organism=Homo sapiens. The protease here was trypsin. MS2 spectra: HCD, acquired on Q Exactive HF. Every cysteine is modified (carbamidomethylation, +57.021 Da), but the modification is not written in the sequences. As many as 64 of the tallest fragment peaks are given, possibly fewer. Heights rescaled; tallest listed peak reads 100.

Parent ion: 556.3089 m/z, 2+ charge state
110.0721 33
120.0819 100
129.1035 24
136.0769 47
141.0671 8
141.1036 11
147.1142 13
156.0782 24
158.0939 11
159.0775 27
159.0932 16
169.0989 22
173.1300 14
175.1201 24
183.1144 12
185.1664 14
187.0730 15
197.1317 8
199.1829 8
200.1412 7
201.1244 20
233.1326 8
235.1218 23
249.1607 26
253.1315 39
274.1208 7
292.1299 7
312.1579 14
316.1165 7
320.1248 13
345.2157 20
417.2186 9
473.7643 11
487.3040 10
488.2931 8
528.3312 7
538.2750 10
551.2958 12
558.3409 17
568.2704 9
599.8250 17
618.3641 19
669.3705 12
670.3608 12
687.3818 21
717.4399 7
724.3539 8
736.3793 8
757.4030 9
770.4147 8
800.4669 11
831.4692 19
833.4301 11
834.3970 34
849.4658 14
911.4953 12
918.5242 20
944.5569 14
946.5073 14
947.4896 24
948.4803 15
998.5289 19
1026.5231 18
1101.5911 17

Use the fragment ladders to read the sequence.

A neutral mass of 1110.603 Da follows from the precursor at m/z 556.3089 with charge 2+.

The y series goes from the C-terminus, and its starting value is water plus a proton (19.018):
y1 175.1201: +156.1023 = R
y? 487.3040: +312.1839 = maybe R + R
y? 558.3409: +71.0369 = A
y? 687.3818: +129.0409 = E
y? 800.4669: +113.0851 = L/I
y? 911.4953: +111.0284 = E(-18.01)
y? 998.5289: +87.0336 = S
From the final y ion to the whole peptide (MH+): 113.08 = L/I

From the N-terminus, the b series, with one proton (1.007) as its origin:
b2 201.1244: +200.1171 = a mass that would fit L/I + S, or T + V
b3 312.1579: +111.0335 = E(-18.01)

The steps fix LSE[-18.0106]LEA<312.1839>R, where a mass stands for residues that they leave open. Read L as L or I.

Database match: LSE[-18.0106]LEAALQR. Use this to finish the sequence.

ALQ weighs 312.180, for the gap of 312.1839.
Peptide mass: 1110.603 Da (calculated).

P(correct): 90%
Peak labels:
- 158.0939: y(1)-NH3
- 173.1300: a(2)
- 175.1201: y(1)
- 183.1144: b(2)-H2O
- 201.1244: b(2)
- 312.1579: b(3)
- 487.3040: y(4)
- 558.3409: y(5)
- 669.3705: y(6)-H2O
- 670.3608: y(6)-NH3
- 687.3818: y(6)
- 800.4669: y(7)
- 911.4953: y(8)
- 998.5289: y(9)